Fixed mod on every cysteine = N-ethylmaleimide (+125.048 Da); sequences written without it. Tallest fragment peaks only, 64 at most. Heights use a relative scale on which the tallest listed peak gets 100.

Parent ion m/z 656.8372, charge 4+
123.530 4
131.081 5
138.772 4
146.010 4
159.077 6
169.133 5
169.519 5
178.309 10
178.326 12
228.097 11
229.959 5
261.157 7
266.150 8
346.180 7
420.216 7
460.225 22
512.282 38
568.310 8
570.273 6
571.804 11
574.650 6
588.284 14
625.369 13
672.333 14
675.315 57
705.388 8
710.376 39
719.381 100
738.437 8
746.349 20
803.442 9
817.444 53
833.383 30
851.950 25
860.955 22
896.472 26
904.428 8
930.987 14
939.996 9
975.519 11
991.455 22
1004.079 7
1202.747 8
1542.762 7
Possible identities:
* QARPSDLAFRPPTPVSASASQNGNR, probability 99%
PTMs: none
Calculated mass: 2623.3215 Da
Explained intensity: 76%
Bonds covered: 12 of 24
Precursor neutral mass: 2623.320 Da
Interpreted peaks:
ion	m/z
internal SA-CO	131.081
internal SA	159.077
y3	346.180
b8(2+)	420.216
y4	460.225
b14(3+)	512.282
b10(2+)	571.804
y5	588.284
y6	675.315
b13-H2O(2+)	710.376
b13(2+)	719.381
y7	746.349
b15(2+)	817.444
y8	833.383
b16-H2O(2+)	851.950
b16(2+)	860.955
b17(2+)	896.472
y9	904.428
b18-H2O(2+)	930.987
b18(2+)	939.996
b19(2+)	975.519
y10	991.455

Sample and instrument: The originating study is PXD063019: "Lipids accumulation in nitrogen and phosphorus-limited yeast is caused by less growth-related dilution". Species in the dataset: Yarrowia lipolytica and Rhodotorula toruloides. Sample details: strain: IFO0880; material: cells; method: label-free data-dependent acquisition, Orbitrap Fusion Lumos. Proteolysis was carried out with trypsin. For these spectra the fragmentation method was HCD.